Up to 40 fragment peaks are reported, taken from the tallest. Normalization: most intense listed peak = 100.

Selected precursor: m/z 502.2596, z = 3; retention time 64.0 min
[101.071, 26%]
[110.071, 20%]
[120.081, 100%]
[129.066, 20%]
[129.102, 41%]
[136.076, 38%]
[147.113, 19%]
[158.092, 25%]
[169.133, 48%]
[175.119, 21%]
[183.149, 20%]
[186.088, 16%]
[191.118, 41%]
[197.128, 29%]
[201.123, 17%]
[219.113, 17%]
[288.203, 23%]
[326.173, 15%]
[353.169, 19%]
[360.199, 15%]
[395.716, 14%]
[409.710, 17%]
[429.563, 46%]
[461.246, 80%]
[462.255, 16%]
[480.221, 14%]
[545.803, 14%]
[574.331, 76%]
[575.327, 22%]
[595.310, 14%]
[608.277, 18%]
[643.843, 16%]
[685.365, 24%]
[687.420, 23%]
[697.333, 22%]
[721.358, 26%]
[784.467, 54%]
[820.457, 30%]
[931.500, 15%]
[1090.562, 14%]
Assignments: {"147.113": "y1", "685.365": "y7", "1090.562": "y10", "595.310": "y11^2+", "643.843": "y12^2+", "429.563": "y12^3+", "219.113": "b2", "129.102": "y1-H2O", "191.118": "a2", "326.173": "int(PVE)", "110.071": "H immonium", "120.081": "F immonium", "136.076": "Y immonium"}
Putative peptide: FAPVEYISSHAVGK
Est. probability: 65%
Observed mass: 1503.757 Da

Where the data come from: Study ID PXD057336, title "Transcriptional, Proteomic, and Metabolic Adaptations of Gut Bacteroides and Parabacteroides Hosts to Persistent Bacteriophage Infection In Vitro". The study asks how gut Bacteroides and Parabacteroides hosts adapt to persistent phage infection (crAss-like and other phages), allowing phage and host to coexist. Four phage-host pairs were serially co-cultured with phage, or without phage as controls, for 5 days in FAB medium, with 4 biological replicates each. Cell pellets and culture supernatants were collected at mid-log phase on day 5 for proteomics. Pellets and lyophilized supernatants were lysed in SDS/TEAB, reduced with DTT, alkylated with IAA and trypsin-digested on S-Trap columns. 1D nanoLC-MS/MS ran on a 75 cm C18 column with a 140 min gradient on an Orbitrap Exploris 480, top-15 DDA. The digesting enzyme was trypsin. Tandem mass spectra were obtained on Orbitrap Exploris 480 by means of HCD fragmentation.